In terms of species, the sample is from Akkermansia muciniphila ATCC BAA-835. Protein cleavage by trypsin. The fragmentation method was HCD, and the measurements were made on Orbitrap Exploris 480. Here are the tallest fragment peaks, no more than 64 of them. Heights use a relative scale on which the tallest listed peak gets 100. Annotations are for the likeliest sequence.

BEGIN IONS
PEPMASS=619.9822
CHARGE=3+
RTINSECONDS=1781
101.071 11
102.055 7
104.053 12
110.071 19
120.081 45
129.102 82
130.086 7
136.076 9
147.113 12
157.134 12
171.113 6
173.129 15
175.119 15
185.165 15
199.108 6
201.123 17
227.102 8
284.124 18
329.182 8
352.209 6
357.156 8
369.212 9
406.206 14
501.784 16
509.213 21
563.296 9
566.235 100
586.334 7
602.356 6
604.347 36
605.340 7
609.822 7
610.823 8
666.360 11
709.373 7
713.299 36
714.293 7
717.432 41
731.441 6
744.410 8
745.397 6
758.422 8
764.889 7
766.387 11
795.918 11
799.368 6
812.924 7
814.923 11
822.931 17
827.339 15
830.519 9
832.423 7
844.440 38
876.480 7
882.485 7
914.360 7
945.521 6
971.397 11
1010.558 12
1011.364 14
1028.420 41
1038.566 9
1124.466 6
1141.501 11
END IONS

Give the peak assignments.
ion	m/z
y1 +R	175.119
y4 +GSS	406.206
y5 +C	509.213
y6 +G	566.235
y7 +F	713.299
y7^2	357.156
y8 +N	827.339
y9 +S	914.360
y10 +G	971.397
y11 +G	1028.420
y12 +L	1141.501
b6	604.347
b7 +I	717.432
b8 +L	830.519
y12-NH3	1124.466
b6-H2O	586.334
b14-H2O^2	666.360
int LG	171.113
int SI-CO	173.129
int SI	201.123
int GASI	329.182
F immonium	120.081

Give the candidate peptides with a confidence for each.
FKGASIILGGSNFGCGSSR [firm]

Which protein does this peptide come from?
3-isopropylmalate dehydratase (Amuc_0667, B2UPW9), residues 66 to 84.